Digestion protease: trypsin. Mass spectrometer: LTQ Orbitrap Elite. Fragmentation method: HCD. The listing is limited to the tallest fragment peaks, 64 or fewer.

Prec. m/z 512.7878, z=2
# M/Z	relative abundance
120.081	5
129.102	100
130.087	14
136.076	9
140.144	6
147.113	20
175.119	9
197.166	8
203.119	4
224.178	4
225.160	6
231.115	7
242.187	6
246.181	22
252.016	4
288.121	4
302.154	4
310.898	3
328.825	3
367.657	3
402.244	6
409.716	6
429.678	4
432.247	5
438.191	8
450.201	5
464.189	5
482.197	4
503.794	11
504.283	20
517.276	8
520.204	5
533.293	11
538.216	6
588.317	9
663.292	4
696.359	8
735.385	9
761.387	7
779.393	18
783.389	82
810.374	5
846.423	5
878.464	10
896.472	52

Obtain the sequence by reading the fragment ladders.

Precursor record: m/z 512.7878 | charge 2+ | neutral mass 1023.561 Da.

Stepping through the y ions from the C-terminus, beginning from water plus a proton (19.018):
y1 147.113: +128.095 = K
y2 246.181: +99.068 = V
y 432.247: +186.066 = maybe W, or A + D, or E + G; order not shown
y 533.293: +101.046 = T
y 696.359: +163.066 = Y
y 783.389: +87.030 = S
y 896.472: +113.083 = L/I
The gap from the last y ion to the whole peptide (MH+) is 128.10, which corresponds to K

Series: b; read from: N-terminus; start: a proton (1.007):
b2 242.187: +241.180 = maybe K + L/I; order not shown
b 779.393: +537.206 = an unresolved gap
b 878.464: +99.071 = V
The gap from the last b ion to the whole peptide (MH+, less water) is 128.09, which corresponds to K

What the steps support is KLSYT[gap 186.066]VK; they leave the rest open. Read L as L or I.

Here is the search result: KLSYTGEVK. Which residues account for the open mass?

GE weighs 186.064, for the gap of 186.066.
The whole peptide comes to 1023.560 Da, against 1023.561 measured.

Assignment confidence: 99%
Marked peaks: y1-H2O 129.10; y1-NH3 130.09; imm(Y) 136.08; y1 147.11; b2-H2O 224.18; b2-NH3 225.16; b2 242.19; y2 246.18; TGE internal 288.12; y4 432.25; y5 533.29; y6 696.36; b7-H2O 761.39; b7 779.39; y7 783.39; b8 878.46; y8 896.47